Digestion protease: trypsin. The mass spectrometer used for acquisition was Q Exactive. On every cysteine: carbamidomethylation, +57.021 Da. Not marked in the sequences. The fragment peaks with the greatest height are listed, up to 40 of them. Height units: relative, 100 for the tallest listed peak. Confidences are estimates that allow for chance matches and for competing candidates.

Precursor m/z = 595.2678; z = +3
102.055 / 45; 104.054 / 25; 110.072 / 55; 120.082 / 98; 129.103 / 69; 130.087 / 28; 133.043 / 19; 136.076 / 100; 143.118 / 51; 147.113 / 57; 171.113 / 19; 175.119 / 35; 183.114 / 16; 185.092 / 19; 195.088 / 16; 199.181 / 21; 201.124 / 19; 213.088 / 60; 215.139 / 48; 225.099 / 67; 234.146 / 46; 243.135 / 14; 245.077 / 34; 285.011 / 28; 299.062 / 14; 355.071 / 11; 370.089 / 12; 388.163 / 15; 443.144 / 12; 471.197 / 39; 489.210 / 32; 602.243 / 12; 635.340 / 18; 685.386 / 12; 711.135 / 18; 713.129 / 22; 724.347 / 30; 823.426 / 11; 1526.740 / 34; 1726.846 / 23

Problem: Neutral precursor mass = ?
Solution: Result 1782.782 Da; calc: (m/z − 1.00728) × 3.

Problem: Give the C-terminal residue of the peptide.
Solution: Lysine, symbol K.

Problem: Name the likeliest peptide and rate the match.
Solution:
1. SHYTMPDEVEDFVSK (confidence 0.99)

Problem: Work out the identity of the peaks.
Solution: E immonium (102.06); M immonium (104.05); H immonium (110.07); F immonium (120.08); y1-H2O (129.10); y1-NH3 (130.09); Y immonium (136.08); y1 (147.11); internal-PD-CO (185.09); internal-PD (213.09); b2 (225.10); y2 (234.15); internal-DE (245.08); b3 (388.16); b4-H2O (471.20); b4 (489.21); b5-H2O (602.24); y6 (724.35); y7 (823.43)

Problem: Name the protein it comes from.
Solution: Class II fructose-1,6-bisphosphate aldolase (fba, A0A0B7GVL6, Treponema phagedenis), residues 163 to 177.

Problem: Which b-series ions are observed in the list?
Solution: b2, b3 and b4.